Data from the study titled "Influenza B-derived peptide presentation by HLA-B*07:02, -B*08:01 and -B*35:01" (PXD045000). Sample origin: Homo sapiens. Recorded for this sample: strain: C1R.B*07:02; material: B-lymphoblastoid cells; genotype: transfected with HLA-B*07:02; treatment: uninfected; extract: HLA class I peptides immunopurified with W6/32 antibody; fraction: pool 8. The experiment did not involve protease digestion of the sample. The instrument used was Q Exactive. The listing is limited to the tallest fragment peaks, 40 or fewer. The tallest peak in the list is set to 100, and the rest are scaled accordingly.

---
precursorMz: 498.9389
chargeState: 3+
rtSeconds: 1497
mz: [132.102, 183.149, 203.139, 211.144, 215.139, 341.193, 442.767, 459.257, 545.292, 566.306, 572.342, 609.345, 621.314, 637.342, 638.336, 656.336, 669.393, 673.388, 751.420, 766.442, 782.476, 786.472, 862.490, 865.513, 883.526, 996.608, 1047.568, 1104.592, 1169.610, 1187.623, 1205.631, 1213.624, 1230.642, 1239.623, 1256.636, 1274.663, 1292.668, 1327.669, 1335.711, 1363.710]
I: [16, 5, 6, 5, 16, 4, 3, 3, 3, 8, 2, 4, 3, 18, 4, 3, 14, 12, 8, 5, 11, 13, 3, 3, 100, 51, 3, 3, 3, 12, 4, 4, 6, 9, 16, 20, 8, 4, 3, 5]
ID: SPRPQAPKANGTSAL
Probability correct: 0.99
Alternative assignments: -
Modified residues: none
Elemental formula: C63H107N21O21
Calculated mass: 1493.7950 Da
Mass error: -0.1 ppm
Bond coverage: 9 of 14
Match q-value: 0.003
Organism: Homo sapiens
Fragment assignments: y(1) (132.10); y(2) (203.14); b(3) (341.19); b(5) (566.31); b(6) (637.34); b(8) (862.49); b(10) (1047.57); b(11) (1104.59); b(12) (1205.63); b(13) (1292.67); b(14) (1363.71); b(12)-H2O (1187.62); b(13)-H2O (1274.66); a(6) (609.35); a(14) (1335.71)
Probably mixed in: IPIKKSDPV/2 at m/z 498.81, with b(2) (211.14); y(2) (215.14); y(5) (545.29); y(6) (673.39); b(7) (782.48); y(7) (786.47); y(8) (883.53)